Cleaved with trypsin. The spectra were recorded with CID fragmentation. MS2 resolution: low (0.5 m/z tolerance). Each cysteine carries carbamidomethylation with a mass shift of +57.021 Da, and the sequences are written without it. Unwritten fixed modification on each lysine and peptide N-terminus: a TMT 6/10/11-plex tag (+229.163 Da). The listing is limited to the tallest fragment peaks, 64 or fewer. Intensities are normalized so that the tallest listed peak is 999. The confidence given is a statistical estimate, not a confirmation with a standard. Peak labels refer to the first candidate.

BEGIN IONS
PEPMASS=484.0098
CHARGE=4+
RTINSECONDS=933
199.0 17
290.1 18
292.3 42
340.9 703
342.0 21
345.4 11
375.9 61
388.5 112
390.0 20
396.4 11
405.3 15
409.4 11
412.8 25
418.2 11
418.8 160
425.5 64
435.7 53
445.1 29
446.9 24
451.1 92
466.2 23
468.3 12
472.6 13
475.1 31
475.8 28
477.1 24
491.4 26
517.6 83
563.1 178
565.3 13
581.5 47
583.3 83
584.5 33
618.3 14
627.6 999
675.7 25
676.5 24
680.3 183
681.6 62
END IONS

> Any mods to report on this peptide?
No modifications to list.

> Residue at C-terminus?
R = arginine.

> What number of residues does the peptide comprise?
15 residues long.

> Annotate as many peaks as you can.
583.3: y5, 680.3: y6 +P, 563.1: b8++, 627.6: b9++ or y11++

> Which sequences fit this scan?
* RPVPVADCEPPPVDR	98%